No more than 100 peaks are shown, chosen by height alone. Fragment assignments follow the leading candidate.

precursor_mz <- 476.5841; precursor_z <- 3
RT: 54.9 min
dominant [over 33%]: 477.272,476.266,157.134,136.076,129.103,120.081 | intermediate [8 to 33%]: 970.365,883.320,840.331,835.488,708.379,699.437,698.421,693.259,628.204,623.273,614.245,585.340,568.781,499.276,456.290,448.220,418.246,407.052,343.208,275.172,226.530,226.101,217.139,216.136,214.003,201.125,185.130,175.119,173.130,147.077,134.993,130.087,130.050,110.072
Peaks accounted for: 175.119 (y1 +R); 343.208 (y3 +PA); 456.290 (y4 +L); 585.340 (y5 +E); 698.421 (y6 +L); 835.488 (y7 +H); 418.246 (y7++); 110.072 (H immonium); 136.076 (Y immonium)
Leading candidate: ESYNVHLELPAR
Probability: 0.99
Modified residues: none; Explained intensity: 24%; Backbone bonds with an ion: 6 of 11; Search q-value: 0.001; Observed mass: 1426.730 Da; Stretches of unproven order: E1-V5, P10-A11

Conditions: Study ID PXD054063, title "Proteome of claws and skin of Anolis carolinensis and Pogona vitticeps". Species in the dataset: Anolis carolinensis and Pogona vitticeps. The study tests whether genes linked to claws (hair keratin homologs and epidermal differentiation complex genes EDYM1 and EDCCs) are expressed as proteins in lizard claws. Claws or claw-bearing toes and skin of the green anole and bearded dragon were compared by shotgun proteomics. Sample conditions: material: back skin. Digestion was done with trypsin. Instrument: Orbitrap Exploris 480; fragmentation: HCD.